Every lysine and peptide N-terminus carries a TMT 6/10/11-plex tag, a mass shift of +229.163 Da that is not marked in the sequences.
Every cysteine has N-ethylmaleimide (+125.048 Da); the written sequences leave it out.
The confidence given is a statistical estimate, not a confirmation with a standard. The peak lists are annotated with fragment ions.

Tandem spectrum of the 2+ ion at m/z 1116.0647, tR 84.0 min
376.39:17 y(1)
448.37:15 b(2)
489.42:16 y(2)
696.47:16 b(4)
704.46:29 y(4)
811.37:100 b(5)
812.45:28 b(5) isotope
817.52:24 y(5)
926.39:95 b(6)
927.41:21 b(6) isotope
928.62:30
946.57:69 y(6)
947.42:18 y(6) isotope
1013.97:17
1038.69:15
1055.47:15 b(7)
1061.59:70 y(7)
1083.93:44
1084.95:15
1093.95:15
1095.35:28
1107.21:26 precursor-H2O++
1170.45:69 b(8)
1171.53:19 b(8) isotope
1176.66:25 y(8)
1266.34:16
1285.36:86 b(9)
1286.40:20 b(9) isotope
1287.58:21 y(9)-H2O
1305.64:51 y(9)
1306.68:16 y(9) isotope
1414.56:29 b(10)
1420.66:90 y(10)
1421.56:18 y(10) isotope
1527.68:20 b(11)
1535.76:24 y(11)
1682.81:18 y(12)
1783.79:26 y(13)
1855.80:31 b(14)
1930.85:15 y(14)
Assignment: AFTFDDEDDELSQLK [99%]
Calculated mass: 2230.1047 Da | Error: +4.5 ppm | Organism: Mus musculus | Precursor neutral mass: 2230.115 Da | Residues the ladder does not order: S12-Q13

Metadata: In terms of species, the sample is from Mus musculus. The protein sample was treated with trypsin for digestion. Spectra from LTQ Orbitrap Velos, fragmentation method CID. Fragments were measured at unit resolution, so match them within 0.5 m/z.